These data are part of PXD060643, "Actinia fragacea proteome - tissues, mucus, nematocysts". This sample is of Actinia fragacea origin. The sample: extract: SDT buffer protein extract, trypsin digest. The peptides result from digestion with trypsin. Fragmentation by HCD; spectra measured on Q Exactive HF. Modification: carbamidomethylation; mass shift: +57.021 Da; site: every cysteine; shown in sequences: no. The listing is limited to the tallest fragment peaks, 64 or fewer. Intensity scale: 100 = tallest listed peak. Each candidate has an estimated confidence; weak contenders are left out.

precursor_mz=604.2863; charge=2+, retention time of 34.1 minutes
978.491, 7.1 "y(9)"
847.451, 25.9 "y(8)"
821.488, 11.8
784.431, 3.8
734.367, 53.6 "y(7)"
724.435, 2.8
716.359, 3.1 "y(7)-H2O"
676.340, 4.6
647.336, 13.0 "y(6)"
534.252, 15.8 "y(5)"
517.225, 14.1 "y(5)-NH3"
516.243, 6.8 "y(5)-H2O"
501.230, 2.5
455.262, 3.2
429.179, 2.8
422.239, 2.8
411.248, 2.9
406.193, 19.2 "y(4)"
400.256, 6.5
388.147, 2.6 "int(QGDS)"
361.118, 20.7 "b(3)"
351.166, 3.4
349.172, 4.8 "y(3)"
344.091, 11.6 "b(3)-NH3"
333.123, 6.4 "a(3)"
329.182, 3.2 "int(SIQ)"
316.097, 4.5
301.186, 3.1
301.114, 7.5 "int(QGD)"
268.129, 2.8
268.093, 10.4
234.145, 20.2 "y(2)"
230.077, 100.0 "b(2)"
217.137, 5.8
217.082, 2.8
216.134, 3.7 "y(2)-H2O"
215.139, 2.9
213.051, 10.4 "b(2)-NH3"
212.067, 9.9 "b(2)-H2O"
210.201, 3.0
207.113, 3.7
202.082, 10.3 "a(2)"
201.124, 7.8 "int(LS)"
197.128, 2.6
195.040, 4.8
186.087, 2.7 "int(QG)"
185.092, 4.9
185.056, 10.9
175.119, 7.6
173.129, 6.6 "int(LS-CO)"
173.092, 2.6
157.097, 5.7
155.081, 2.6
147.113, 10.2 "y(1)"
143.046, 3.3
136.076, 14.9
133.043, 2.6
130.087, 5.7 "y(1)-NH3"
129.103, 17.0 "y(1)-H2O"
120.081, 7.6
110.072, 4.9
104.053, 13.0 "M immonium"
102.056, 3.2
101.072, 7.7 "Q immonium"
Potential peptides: {"DNMLSIQGDSK": "very high, 99%"}
Modifications: none | Precursor error: +2.5 ppm | Explained intensity: 73% | Bonds covered: 9 of 10 | Observed mass: 1206.558 Da | Order not fixed by the main ion series: D1-N2